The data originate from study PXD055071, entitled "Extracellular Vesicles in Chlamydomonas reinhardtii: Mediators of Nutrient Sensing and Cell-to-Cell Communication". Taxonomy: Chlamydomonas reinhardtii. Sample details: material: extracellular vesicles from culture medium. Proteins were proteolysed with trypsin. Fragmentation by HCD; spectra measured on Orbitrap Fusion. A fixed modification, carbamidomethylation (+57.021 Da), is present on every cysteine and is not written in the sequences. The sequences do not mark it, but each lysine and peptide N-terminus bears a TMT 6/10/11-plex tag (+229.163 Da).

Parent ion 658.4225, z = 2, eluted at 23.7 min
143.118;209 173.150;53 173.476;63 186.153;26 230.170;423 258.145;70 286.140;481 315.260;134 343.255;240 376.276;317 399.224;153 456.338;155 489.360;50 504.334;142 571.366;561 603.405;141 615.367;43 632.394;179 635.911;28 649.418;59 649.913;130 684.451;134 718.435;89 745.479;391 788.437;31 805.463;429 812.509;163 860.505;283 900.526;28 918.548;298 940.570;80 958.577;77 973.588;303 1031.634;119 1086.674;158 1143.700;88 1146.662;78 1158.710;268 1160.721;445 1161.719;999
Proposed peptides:
1. LLDIQQK (confidence 0.99)
Modifications: only the fixed ones; Chemical formula: C54[13C]8H108N12[15N]2O16; Monoisotopic mass: 1314.8277 Da; Error: +2.1 ppm; Matched intensity: 46%; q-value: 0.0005; Source protein: Flagellar associated protein (CHLRE_14g614850v5, A0A2K3CXH6); Residues: 1852-1858; Species: Chlamydomonas reinhardtii; Order taken from the database: none
Peak labels: 376.276 y1, 504.334 y2, 632.394 y3, 745.479 y4, 860.505 y5, 973.588 y6, 343.255 b1, 456.338 b2, 571.366 b3, 684.451 b4, 812.509 b5, 940.570 b6, 615.367 y3-NH3, 315.260 a1, 649.418 p-H2O(2+), 649.913 p-NH3(2+), 230.170 tag ion